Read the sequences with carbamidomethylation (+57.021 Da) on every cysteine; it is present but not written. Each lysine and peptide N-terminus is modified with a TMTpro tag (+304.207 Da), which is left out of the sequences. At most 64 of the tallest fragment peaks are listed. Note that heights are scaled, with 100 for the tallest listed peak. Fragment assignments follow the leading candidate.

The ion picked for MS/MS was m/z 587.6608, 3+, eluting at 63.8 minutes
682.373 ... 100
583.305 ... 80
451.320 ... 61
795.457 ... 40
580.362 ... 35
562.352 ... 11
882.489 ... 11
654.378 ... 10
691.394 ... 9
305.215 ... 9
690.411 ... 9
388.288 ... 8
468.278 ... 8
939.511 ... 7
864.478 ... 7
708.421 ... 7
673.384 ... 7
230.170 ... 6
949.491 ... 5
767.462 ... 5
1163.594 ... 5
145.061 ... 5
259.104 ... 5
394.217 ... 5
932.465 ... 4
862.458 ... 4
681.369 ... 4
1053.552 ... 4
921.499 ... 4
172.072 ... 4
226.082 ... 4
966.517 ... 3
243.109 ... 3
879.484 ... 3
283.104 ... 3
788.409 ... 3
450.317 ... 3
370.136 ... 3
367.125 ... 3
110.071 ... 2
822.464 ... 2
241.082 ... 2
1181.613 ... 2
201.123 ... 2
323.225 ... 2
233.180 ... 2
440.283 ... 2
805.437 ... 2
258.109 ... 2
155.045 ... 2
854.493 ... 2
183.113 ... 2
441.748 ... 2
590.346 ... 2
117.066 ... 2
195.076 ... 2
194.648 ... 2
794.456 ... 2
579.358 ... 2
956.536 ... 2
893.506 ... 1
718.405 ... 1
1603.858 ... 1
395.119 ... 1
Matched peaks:
451.320  y1
580.362  y2
708.421  y3
822.464  y4
879.484  y5
966.517  y6
468.278  b1
583.305  b2
682.373  b3
795.457  b4
882.489  b5
939.511  b6
1053.552  b7
1181.613  b8
562.352  y2-H2O
690.411  y3-H2O
691.394  y3-NH3
805.437  y4-NH3
862.458  y5-NH3
949.491  y6-NH3
864.478  b5-H2O
921.499  b6-H2O
1163.594  b8-H2O
440.283  a1
654.378  a3
767.462  a4
854.493  a5
117.066  int. SG-CO
145.061  int. SG
172.072  int. GN
183.113  int. LS-H2O
201.123  int. LS
243.109  int. NQ
258.109  int. QE
259.104  int. SGN
305.215  tag ion
Top hit: YDVLSGNQEK [0.99]
Modifications: only the fixed ones
Theoretical neutral mass: 1759.9602 Da
Intensity explained: 86%
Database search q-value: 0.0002
Organism: Rattus norvegicus
Observed mass: 1759.961 Da
Residues the ladder does not order: none

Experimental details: Sample origin: Rattus norvegicus. Experimental condition: material: hippocampus; time: young adult (8 weeks old at start); tmt mix: ethanol gavage and water gavage rats; fraction: 2. The digesting enzyme was trypsin. The experiment used Q Exactive HF as its mass spectrometer.